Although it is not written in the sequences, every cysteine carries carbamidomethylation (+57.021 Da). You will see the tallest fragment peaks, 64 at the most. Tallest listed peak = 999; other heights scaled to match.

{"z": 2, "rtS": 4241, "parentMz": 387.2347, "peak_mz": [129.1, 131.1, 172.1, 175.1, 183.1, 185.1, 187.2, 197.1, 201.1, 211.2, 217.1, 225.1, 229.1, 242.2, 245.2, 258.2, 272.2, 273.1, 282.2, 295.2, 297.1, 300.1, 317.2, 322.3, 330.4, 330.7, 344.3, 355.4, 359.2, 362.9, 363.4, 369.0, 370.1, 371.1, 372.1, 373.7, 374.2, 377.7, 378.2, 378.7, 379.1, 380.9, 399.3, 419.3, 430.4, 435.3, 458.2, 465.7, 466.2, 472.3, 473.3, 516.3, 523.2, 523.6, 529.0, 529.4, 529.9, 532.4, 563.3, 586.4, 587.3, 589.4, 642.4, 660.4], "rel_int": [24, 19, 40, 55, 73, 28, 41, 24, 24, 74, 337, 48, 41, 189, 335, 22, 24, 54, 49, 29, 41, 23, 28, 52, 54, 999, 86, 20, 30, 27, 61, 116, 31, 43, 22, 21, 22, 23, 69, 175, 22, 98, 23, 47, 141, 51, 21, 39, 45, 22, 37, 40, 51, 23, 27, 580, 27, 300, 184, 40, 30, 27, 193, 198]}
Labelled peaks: 175.1 y1 | 322.3 y2 | 419.3 y3 | 532.4 y4 | 589.4 y5 | 660.4 y6 | 330.7 y6^2 | 185.1 b2 | 242.2 b3 | 355.4 b4 | 642.4 y6-18
Match: LAGLPFR [99%]
PTMs: none | Calculated monoisotopic mass: 772.4596 Da | Precursor mass error: -6.1 ppm | Share of listed intensity explained: 37% | Order not fixed by the main ion series: none

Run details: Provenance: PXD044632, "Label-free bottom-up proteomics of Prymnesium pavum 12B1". Sample from Prymnesium parvum. Enzymatic digestion was performed using trypsin. Note that the data were acquired on Orbitrap Fusion with CID fragmentation. Fragment tolerance: 0.5 m/z.